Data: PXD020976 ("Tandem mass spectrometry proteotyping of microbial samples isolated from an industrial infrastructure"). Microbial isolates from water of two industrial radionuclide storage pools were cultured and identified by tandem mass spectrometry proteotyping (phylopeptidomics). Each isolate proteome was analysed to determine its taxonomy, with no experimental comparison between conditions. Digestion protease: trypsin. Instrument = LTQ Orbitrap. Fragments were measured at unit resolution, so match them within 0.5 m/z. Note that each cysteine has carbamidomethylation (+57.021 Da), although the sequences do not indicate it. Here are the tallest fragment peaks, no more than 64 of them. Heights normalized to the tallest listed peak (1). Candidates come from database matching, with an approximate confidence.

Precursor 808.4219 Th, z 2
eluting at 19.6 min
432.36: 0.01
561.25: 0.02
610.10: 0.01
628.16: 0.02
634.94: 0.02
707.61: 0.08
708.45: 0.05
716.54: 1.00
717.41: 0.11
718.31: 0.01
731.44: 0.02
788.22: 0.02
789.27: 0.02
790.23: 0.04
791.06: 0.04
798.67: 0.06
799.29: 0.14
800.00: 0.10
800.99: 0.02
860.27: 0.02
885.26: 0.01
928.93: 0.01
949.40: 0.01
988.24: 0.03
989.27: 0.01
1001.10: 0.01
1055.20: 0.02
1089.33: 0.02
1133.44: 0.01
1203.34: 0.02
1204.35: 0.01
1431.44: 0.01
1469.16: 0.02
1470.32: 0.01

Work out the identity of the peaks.
988.24 y10; 1089.33 y11 +T; 1203.34 y12 +N; 716.54 y14++ +PM; 885.26 b9; 1055.20 b11 +AV; 799.29 precursor-H2O++; 989.27 y10 13C; 1204.35 y12 13C

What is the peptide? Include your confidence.
ALPMNTGAEAVETAIK, confident, 99%

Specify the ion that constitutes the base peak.
mz=716.54; ion=y14++; description=the last 14 residues (PMNTGAEAVETAIK), charge 2+

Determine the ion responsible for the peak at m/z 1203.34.
That peak, m/z 1203.34, is y12: the last 12 residues (NTGAEAVETAIK), charge 1+.

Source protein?
ornithine aminotransferase (rocD, A0A2N4TVC5, Ralstonia pickettii), residues 102 to 117; the same sequence is also encoded elsewhere (other genes: 1).

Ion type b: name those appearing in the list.
b9 and b11.